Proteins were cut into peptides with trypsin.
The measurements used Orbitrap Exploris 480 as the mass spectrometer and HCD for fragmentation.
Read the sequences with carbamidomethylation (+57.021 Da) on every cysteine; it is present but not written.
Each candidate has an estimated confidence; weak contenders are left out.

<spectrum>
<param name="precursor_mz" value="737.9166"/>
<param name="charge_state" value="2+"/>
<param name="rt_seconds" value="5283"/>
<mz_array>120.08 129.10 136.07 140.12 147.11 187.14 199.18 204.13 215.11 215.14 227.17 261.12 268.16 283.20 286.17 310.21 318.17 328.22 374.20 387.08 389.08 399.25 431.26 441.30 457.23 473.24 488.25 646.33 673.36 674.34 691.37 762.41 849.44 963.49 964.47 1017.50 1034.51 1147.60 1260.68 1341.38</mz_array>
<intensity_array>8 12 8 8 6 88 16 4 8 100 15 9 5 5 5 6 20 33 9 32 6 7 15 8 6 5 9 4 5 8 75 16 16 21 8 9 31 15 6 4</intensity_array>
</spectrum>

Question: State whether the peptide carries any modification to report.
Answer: No, none.

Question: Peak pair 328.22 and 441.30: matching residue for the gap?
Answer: Spacing 113.08 -> leucine or isoleucine (L/I), residue mass 113.08.

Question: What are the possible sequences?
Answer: TIILANSAPYINGK
Confidence in the match: 99%

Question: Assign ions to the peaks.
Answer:
147.11  y1
204.13  y2
318.17  y3
431.26  y4
691.37  y6
762.41  y7
849.44  y8
963.49  y9
1034.51  y10
1147.60  y11
1260.68  y12
215.14  b2
328.22  b3
441.30  b4
129.10  y1-H2O
674.34  y6-NH3
473.24  y9-H2O++
1017.50  y10-NH3
310.21  b3-H2O
187.14  a2
199.18  int II-CO
227.17  int II
261.12  int PY
374.20  int PYI
488.25  int PYIN
136.07  immonium Y